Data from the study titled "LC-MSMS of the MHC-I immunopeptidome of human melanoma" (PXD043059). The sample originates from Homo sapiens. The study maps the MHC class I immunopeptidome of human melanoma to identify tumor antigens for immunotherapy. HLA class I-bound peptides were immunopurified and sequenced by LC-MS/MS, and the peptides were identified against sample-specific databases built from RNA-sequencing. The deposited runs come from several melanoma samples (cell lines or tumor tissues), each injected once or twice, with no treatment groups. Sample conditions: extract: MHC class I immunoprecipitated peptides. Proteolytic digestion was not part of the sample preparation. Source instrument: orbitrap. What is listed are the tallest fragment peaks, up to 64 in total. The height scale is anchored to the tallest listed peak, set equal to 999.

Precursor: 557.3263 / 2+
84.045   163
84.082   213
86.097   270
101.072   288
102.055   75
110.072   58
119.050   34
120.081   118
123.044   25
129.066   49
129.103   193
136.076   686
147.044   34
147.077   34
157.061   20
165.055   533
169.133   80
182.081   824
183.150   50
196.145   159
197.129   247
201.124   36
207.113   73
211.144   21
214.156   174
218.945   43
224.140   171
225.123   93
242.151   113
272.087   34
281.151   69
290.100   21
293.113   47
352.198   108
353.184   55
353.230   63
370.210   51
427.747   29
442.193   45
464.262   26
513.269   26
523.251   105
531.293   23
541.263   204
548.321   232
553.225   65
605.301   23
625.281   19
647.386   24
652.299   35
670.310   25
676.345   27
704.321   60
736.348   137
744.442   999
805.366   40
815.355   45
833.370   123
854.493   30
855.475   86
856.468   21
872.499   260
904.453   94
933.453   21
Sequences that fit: {"QLQPVRPLY": "99%"}
PTMs: none | Calculated monoisotopic mass: 1112.6342 Da | Mass error: +3.4 ppm | Bond coverage: 5 of 8 | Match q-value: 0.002 | Source protein: FK506-binding protein 15 (FKBP15, Q5T1M5) | Protein's organism: Homo sapiens | Measured neutral mass: 1112.638 Da | Order not fixed by the main ion series: Q1-L2, R6-L8
Peaks accounted for:
ion	m/z
imm. Q-NH3	84.045
imm. L/I	86.097
a1	101.072
imm. Y	136.076
internal-PV-CO	169.133
y1	182.081
internal-PL-CO	183.150
internal-PV	197.129
internal-PL	211.144
a2	214.156
b2-H2O	224.140
b2-NH3	225.123
b2	242.151
b3-H2O	352.198
b3-NH3	353.184
internal-PVR	353.230
b3	370.210
y4-NH3	531.293
y4	548.321
y5	647.386
y6	744.442
y7-NH3	855.475
y7	872.499